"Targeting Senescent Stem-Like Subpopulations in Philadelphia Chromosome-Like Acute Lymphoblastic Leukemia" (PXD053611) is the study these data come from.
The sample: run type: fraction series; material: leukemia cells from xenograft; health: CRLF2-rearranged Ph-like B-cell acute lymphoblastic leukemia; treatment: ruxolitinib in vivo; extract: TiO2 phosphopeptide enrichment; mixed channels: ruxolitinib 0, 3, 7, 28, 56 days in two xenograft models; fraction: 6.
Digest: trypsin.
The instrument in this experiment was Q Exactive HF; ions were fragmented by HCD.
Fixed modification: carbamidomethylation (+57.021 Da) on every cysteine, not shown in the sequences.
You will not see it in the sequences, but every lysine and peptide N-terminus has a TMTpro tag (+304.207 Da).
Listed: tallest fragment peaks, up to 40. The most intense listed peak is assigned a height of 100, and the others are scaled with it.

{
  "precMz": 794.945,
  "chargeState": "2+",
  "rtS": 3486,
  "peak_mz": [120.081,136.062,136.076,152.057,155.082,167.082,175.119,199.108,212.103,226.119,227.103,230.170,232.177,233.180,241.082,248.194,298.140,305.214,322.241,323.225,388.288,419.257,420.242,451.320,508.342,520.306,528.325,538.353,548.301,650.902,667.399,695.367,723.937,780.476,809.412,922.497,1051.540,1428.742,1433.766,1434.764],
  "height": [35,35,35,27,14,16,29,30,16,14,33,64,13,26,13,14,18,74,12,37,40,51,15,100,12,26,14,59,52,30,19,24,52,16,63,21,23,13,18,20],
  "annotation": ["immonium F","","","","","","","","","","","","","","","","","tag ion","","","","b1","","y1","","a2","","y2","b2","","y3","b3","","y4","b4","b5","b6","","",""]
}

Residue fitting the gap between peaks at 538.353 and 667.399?
The difference is 129.046, which corresponds to glutamate (E), residue mass 129.043.

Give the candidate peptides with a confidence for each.
NEFNLESK
Confidence: 0.99

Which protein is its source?
Ras-related protein Rab-11B (Rab11b, P46638), residues 34 to 41 (shared; other genes: 1).